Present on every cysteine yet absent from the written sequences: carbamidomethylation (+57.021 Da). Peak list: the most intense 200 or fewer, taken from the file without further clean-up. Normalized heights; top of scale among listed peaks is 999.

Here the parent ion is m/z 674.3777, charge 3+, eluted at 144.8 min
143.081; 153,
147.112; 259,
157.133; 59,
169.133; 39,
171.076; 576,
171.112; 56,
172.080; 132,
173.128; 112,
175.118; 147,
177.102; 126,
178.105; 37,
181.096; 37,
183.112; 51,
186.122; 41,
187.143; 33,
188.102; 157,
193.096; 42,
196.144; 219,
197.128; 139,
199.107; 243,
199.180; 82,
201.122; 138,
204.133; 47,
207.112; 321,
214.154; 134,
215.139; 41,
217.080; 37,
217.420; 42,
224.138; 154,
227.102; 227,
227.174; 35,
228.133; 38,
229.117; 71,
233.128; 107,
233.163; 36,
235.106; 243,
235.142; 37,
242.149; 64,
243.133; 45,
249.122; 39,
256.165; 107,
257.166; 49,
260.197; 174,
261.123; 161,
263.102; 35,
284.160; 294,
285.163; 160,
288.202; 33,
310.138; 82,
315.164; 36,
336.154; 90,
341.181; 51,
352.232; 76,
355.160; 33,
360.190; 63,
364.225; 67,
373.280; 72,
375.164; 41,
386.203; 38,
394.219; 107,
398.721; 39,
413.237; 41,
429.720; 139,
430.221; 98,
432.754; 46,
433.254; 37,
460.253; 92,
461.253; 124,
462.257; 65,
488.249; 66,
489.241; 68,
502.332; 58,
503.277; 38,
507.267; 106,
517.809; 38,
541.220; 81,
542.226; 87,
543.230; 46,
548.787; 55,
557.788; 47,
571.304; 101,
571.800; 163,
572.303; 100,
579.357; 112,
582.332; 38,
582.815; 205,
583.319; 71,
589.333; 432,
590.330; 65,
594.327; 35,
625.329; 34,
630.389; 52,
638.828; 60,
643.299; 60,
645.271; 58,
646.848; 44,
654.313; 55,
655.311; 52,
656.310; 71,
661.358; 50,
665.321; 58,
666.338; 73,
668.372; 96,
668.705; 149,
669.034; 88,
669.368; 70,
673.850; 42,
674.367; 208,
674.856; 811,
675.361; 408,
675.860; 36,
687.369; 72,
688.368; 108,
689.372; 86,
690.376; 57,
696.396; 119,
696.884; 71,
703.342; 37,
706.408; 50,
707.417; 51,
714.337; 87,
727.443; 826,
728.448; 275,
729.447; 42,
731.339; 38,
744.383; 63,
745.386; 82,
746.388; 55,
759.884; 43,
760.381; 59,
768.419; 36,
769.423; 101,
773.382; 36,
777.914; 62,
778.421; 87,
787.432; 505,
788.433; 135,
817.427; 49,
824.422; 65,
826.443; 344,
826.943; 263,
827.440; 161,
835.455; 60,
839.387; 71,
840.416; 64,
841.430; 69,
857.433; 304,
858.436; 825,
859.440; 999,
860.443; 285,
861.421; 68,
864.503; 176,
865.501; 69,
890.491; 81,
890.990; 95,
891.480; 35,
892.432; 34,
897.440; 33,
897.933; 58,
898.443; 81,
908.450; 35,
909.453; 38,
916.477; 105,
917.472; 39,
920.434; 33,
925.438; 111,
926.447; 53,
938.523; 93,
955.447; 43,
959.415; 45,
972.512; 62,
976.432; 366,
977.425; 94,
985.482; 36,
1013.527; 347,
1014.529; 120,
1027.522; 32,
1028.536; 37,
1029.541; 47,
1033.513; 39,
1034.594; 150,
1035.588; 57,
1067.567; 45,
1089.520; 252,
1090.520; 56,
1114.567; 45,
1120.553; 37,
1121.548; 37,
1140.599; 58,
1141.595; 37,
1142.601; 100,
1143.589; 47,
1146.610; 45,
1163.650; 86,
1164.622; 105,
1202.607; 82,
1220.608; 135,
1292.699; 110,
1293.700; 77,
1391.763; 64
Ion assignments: 175.118 y1 | 214.154 a2 | 224.138 b2-H2O | 242.149 b2 | 288.202 y2 | 352.232 b3-H2O | 360.190 int. PYV | 364.225 y6 2+ | 432.754 y7 2+ | 433.254 y7 2+ iso1 | 502.332 y4 | 517.809 y9 2+ | 582.332 y10 2+ | 630.389 y5 | 638.828 b11-H2O 2+ | 646.848 y11 2+ | 668.372 p-H2O 3+ | 668.705 p-NH3 3+ | 669.034 p-NH3 3+ iso1 | 669.368 p-NH3 3+ iso2 | 687.369 b12-H2O 2+ | 727.443 y6 | 728.448 y6 iso1 | 729.447 y6 iso2 | 777.914 y13 2+ | 778.421 y13 2+ iso1 | 817.427 y14-H2O 2+ | 826.443 y14 2+ | 826.943 y14 2+ iso1 | 827.440 y14 2+ iso2 | 864.503 y7 | 865.501 y7 iso1 | 890.491 y15 2+ | 890.990 y15 2+ iso1 | 938.523 y16-NH3 2+ | 1140.599 b10-NH3 | 1141.595 b10-NH3 iso1 | 1146.610 y10-NH3 | 1163.650 y10 | 1292.699 y11 | 1293.700 y11 iso1 | 1391.763 y12
Ranked matches:
* QLKPYVEEGLHPQTIIR 99%
Chemical formula: C92H149N25O26; Monoisotopic mass: 2020.1106 Da; Error: +0.4 ppm; Share of listed intensity explained: 21%; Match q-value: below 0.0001; Protein: T-complex protein 1 subunit eta (cct7, Q8JHG7); Location: 107-123; Species: Danio rerio; Observed mass: 2020.111 Da
Probable co-eluting peptide: SFTPEPTPPTFK, charge 2, m/z 674.84; its peaks: 147.112 y1 | 235.106 b2 | 336.154 b3 | 589.333 y5 | 690.376 y6 | 787.432 y7 | 916.477 y8 | 1013.527 y9 | 1114.567 y10

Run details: The origin of the sample is Danio rerio. Protein digestion was performed with trypsin. Measured on Q Exactive.